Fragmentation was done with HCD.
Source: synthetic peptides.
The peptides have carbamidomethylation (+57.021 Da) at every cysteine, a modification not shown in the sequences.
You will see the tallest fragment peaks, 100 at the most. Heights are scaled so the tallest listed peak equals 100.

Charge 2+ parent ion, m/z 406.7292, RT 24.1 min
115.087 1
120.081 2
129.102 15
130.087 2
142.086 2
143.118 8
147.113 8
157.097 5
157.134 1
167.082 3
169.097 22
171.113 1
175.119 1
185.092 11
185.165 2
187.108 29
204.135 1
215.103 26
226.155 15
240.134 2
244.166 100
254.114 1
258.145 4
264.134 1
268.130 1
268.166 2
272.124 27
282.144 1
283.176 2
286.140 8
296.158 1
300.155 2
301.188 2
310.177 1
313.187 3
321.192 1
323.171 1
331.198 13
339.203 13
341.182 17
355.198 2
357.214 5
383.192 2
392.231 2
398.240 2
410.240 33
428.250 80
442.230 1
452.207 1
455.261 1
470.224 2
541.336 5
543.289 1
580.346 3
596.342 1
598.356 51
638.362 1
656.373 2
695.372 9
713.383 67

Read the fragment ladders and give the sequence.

The neutral mass calculated from the precursor m/z 406.7292 and charge 2+ is 811.444 Da.

With water plus a proton (19.018) as the starting point, the y ladder from the C-terminus reads:
y1 147.113: +128.095 = K
y2 244.166: +97.053 = P
y3 331.198: +87.032 = S
y4 428.250: +97.052 = P
y5 541.336: +113.086 = L/I
y6 598.356: +57.020 = G
y7 713.383: +115.027 = D
From the last y ion to the whole peptide (MH+): 99.07 = V

b fragments, read from the N-terminus, starting with one proton (1.007):
b2 215.103: +214.096 = tentatively D + V, order unknown
b3 272.124: +57.021 = G

Sequence matched: VDGLPSPK (theoretical mass 811.444 Da). Telling L from I takes more than these masses.

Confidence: almost certain, 99%
Identified fragments:
y1	147.113
y2	244.166
y3	331.198
y4	428.250
y5	541.336
y6	598.356
y7	713.383
b2	215.103
b3	272.124
y1-H2O	129.102
y1-NH3	130.087
y2-H2O	226.155
y3-H2O	313.187
y4-H2O	410.240
y6-H2O	580.346
y7-H2O	695.372
b3-H2O	254.114
a2	187.108
internal GL-CO	143.118
internal PS-CO	157.097
internal PS-H2O	167.082
internal GL	171.113
internal PS	185.092
internal PSP-H2O	264.134
internal GLP	268.166
internal PSP	282.144
internal DGL	286.140
internal GLPS	355.198
internal DGLP	383.192